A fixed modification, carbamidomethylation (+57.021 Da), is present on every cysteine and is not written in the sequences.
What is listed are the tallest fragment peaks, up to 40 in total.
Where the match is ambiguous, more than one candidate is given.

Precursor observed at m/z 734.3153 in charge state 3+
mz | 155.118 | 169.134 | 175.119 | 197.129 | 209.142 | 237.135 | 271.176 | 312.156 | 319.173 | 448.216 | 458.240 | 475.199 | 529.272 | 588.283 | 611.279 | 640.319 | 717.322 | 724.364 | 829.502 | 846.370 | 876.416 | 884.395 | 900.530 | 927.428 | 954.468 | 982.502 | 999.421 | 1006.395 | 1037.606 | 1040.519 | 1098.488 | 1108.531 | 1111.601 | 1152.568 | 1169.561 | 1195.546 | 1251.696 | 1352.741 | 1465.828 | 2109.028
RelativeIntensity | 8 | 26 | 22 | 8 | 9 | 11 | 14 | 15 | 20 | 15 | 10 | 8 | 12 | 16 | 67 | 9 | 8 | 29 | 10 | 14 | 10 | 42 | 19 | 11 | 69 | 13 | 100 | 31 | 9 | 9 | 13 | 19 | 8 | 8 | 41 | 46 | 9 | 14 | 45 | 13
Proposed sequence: DKACIEECPVDCIYEGSR
Confidence in the match: 99%
Molecular formula: C89H141N25O34S3
Error: +0.3 ppm
Intensity explained: 56%
Bonds covered: 13 of 17
From protein: Ferredoxin (SRIMR7_13855, A0ABY3YZT6)
Species: Streptomyces rimosus
Measured neutral mass: 2199.924 Da
Explained peaks: {"169.13": "PV-CO internal", "175.12": "y1+", "197.13": "PV internal", "312.16": "PVD internal", "319.17": "y3+", "448.22": "y4+", "475.20": "b4+", "588.28": "b5+", "611.28": "y5+", "717.32": "b6+", "724.36": "y6+", "846.37": "b7+", "884.40": "y7+", "999.42": "y8+", "1006.40": "b8+", "1098.49": "y9+", "1195.55": "y10+"}

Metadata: Organism(s): Streptomyces rimosus subsp. rimosus. Sample details: material: cells. Proteolytic enzyme: trypsin. Recorded on Q Exactive HF. Charge deconvolution was applied to those fragments whose charge was readable.